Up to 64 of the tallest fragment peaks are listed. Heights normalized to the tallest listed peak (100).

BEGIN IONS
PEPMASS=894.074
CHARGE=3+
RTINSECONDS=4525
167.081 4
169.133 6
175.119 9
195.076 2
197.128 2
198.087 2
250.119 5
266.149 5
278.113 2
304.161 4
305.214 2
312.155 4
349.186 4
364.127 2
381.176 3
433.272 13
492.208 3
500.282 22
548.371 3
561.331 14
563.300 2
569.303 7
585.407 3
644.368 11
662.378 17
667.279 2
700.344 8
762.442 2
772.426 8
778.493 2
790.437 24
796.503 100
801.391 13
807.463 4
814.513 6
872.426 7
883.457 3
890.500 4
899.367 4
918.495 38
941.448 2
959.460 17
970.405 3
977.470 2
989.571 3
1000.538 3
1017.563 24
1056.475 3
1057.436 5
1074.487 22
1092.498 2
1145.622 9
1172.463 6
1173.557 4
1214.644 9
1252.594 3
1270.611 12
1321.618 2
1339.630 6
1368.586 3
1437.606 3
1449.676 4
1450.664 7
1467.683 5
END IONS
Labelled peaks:
918.495 → b5
790.437 → b4
1017.563 → b6
1074.487 → y10-H3PO4
500.282 → y4
662.378 → b3
959.460 → y9-H3PO4
561.331 → b2
801.391 → y7-H3PO4
433.272 → b1
1270.611 → y12-H3PO4
644.368 → b3-H2O
1214.644 → b8-H3PO4
1145.622 → b7
175.119 → y1
700.344 → y6-H3PO4
772.426 → b4-H2O
872.426 → y8-H3PO4
569.303 → y5-H3PO4
169.133 → int(PV-CO)
1172.463 → y10
1057.436 → y9
890.500 → a5
899.367 → y7
1173.557 → y11-H3PO4
312.155 → int(PVD)
304.161 → y2
1368.586 → y12
989.571 → a6
1000.538 → b6-NH3
1437.606 → y13-H3PO4
970.405 → y8
667.279 → y5
762.442 → a4
364.127 → int(S(ph)PV)
197.128 → int(PV)
305.214 → cleaved tag
Proposed peptide: (tmtpro)-QQTQQVQS(ph)PVDSATMS(ph)PVER
Confidence: secure
Mods: a TMTpro tag on the N-terminus, phosphorylation on S8 and phosphorylation on S16; Formula: C98[13C]7H177N29[15N]2O44P2S; Explained intensity: 65%; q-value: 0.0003; Observed mass: 2679.200 Da

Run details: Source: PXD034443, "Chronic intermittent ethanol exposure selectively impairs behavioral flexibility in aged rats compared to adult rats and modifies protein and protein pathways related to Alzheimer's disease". Source species: Rattus norvegicus. Digestion protease: trypsin. The instrument in this experiment was Q Exactive HF.